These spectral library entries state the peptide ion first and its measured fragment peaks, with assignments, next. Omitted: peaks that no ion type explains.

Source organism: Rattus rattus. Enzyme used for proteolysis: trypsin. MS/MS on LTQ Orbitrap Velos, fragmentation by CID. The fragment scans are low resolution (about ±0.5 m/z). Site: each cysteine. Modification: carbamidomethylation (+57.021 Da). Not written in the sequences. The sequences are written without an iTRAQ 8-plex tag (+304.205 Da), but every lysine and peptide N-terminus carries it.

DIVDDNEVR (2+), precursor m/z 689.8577
[
(274.31 : 55) = y2+
(374.42 : 7) = y6++
(420.37 : 92) = b1+
(421.34 : 15) = b1+ iso1
(505.38 : 9) = a2+
(517.33 : 100) = y4+
(518.16 : 13) = y4+ iso1
(533.24 : 46) = b2+
(632.41 : 84) = y5+
(633.43 : 28) = y5+ iso1
(747.45 : 75) = y6+
(846.56 : 61) = y7+
(847.62 : 9) = y7+ iso1
(862.55 : 38) = b5+
(959.61 : 46) = y8+
(960.67 : 35) = y8+ iso1
(976.72 : 16) = b6+
(1105.72 : 28) = b7+
]
Confidence: very strong

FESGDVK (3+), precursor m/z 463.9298
[
(226.29 : 16) = y1++
(275.79 : 33) = y2++
(354.38 : 15) = b4-H2O++
(405.37 : 16) = y5++
(411.87 : 21) = b5-H2O++
(420.68 : 38) = b5++
(424.36 : 13) = a1+
(470.17 : 22) = b6++ or y6++
(550.37 : 35) = y2+
(551.54 : 12) = y2+ iso1
(581.34 : 44) = b2+
(582.33 : 9) = b2+ iso1
(665.43 : 10) = y3+
(666.48 : 5) = y3+ iso1
(668.41 : 15) = b3+
(725.42 : 7) = b4+
(840.47 : 100) = b5+
(841.44 : 36) = b5+ iso1
(939.55 : 8) = b6+
]
Confidence: very strong

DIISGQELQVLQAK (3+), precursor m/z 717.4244
[
(382.45 : 2) = y4++
(420.40 : 8) = b1+
(451.44 : 54) = y1+
(452.42 : 9) = y1+ iso1
(522.42 : 54) = y2+
(523.46 : 10) = y2+ iso1
(524.47 : 22) = b7++
(533.39 : 11) = b2+
(534.44 : 2) = b2+ iso1
(580.99 : 27) = b8++
(628.46 : 3) = b3-H2O+
(632.49 : 6) = y3-H2O+
(633.48 : 16) = y3-NH3+
(634.49 : 3) = y3-NH3+ iso1
(644.92 : 28) = b9++
(646.50 : 37) = b3+
(647.49 : 8) = b3+ iso1
(650.51 : 43) = y3+
(651.49 : 10) = y3+ iso1
(733.57 : 7) = b4+
(734.65 : 2) = b4+ iso1
(746.55 : 4) = y4-NH3+
(751.28 : 28) = b11++
(762.54 : 3) = a5+
(763.63 : 40) = y4+
(764.60 : 12) = y4+ iso1
(790.56 : 3) = b5+
(850.82 : 100) = b13++
(862.66 : 12) = y5+
(863.66 : 3) = y5+ iso1
(918.63 : 9) = b6+
(919.59 : 3) = b6+ iso1
(990.72 : 4) = y6+
(991.72 : 2) = y6+ iso1
(1047.65 : 28) = b7+
(1048.62 : 11) = b7+ iso1
(1160.65 : 9) = b8+
(1161.74 : 5) = b8+ iso1
(1288.71 : 8) = b9+
(1289.75 : 5) = b9+ iso1
(1387.77 : 5) = b10+
(1388.82 : 4) = b10+ iso1
(1500.89 : 3) = b11+
(1501.89 : 2) = b11+ iso1
]
Confidence: very strong

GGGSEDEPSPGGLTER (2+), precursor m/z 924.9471
[
(362.33 : 6) = b1+
(419.33 : 6) = b2+
(476.33 : 3) = b3+
(545.36 : 3) = b4-H2O+
(563.40 : 5) = b4+
(664.39 : 3) = a5+
(674.40 : 3) = b5-H2O+
(692.46 : 9) = b5+
(711.44 : 3) = y7-H2O+
(712.51 : 7) = y7-NH3+
(713.41 : 3) = y7-NH3+ iso1
(729.45 : 16) = y7+
(730.45 : 4) = y7+ iso1
(789.41 : 7) = b6-H2O+
(790.42 : 3) = b6-H2O+ iso1
(798.50 : 3) = y8-H2O+
(807.46 : 100) = b6+
(808.51 : 20) = b6+ iso1
(816.52 : 8) = y8+
(817.51 : 4) = y8+ iso1
(895.59 : 16) = y9-H2O+
(936.58 : 20) = b7+
(937.52 : 6) = b7+ iso1
(1024.61 : 44) = y10-H2O+
(1025.63 : 12) = y10-H2O+ iso1
(1042.61 : 71) = y10+
(1043.57 : 22) = y10+ iso1
(1102.66 : 11) = b9-H2O+
(1120.59 : 9) = b9+
(1121.62 : 3) = b9+ iso1
(1157.64 : 9) = y11+
(1158.66 : 5) = y11+ iso1
(1373.66 : 5) = y13+
(1430.68 : 5) = y14+
(1431.57 : 3) = y14+ iso1
(1444.74 : 4) = b13+
(1674.77 : 4) = b15+
]
Confidence: very strong

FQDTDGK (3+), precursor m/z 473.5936
[
(312.31 : 13) = y3++
(353.87 : 13) = y4-H2O++
(389.86 : 13) = b4-H2O++
(398.82 : 98) = b4++
(424.36 : 26) = a1+
(447.20 : 30) = b5-H2O++
(451.35 : 29) = y1+
(484.58 : 16) = y6++ or b6++
(508.32 : 100) = y2+
(509.35 : 14) = y2+ iso1
(580.36 : 39) = b2+
(581.31 : 12) = b2+ iso1
(605.45 : 17) = y3-H2O+
(623.39 : 56) = y3+
(624.42 : 8) = y3+ iso1
(695.38 : 23) = b3+
(696.34 : 5) = b3+ iso1
(796.52 : 9) = b4+
(821.48 : 11) = y5-H2O+
(839.52 : 6) = y5+
(911.50 : 7) = b5+
]
Confidence: very strong

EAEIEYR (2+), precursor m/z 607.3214
[
(175.08 : 4) = y1+
(321.26 : 9) = y2-NH3+
(338.25 : 100) = y2+
(434.31 : 30) = b1+
(435.33 : 2) = b1+ iso1
(467.33 : 3) = y3+
(477.38 : 2) = a2+
(505.28 : 14) = b2+
(506.38 : 2) = b2+ iso1
(580.33 : 26) = y4+
(581.30 : 8) = y4+ iso1
(634.38 : 30) = b3+
(635.37 : 7) = b3+ iso1
(709.46 : 9) = y5+
(710.37 : 4) = y5+ iso1
(747.46 : 17) = b4+
(748.52 : 5) = b4+ iso1
(780.48 : 45) = y6+
(781.44 : 17) = y6+ iso1
(876.55 : 87) = b5+
(877.64 : 26) = b5+ iso1
(1039.62 : 7) = b6+
(1040.60 : 4) = b6+ iso1
]
Confidence: very strong